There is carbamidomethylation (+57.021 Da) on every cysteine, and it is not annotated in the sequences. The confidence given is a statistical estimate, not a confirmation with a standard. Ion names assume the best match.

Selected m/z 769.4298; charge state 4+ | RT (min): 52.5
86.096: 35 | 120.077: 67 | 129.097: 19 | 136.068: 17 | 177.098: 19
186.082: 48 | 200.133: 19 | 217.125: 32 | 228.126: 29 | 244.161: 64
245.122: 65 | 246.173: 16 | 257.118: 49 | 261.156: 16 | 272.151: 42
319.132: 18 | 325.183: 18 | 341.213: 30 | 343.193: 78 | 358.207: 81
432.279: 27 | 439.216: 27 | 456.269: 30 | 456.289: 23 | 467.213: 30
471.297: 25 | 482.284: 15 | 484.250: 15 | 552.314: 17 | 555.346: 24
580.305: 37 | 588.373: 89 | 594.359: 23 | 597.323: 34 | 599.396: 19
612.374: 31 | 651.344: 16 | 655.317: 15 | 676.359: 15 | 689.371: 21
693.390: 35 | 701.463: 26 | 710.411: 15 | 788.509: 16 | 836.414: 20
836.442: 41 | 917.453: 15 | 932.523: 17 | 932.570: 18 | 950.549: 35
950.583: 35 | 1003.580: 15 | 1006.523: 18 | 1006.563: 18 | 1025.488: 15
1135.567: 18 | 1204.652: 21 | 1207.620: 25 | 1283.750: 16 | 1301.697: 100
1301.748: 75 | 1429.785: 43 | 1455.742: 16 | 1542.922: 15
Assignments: y2 at 246.173 | y4 at 432.279 | y6 at 588.373 | y7 at 701.463 | y8 at 788.509 | y10 at 932.523 | y11 at 1003.580 | y13 at 1204.652 | y14 at 1301.697 | y14(2+) at 651.344 | y15 at 1429.785 | y16 at 1542.922 | y19(2+) at 950.549 | b2 at 186.082 | b3 at 257.118 | b5 at 484.250 | b6 at 597.323 | b7 at 710.411 | b5-NH3 at 467.213 | b6-NH3 at 580.305 | b7-NH3 at 693.390 | b22-NH3(2+) at 1135.567 | b29-H2O(2+) at 1455.742 | internal-LNL at 341.213 | internal-GVSV at 343.193 | internal-PFI at 358.207 | internal-PFII at 471.297 | internal-PFIIK at 599.396 | imm. L/I at 86.096
Match: ANALNLIGFNFPFIIKPSNAGSSLGVSVVK (very high, 99%)
PTMs: none
Molecular formula: C143H228N36O39
Theoretical neutral mass: 3073.6964 Da
Bond coverage: 17 of 29
From protein: D-alanine--D-alanine ligase (ddl, A0ABD7CEV4)
Position in protein: 156-185

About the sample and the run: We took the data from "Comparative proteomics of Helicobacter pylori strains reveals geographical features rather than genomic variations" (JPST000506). The sample: organism: Helicobacter pylori. Digest: trypsin.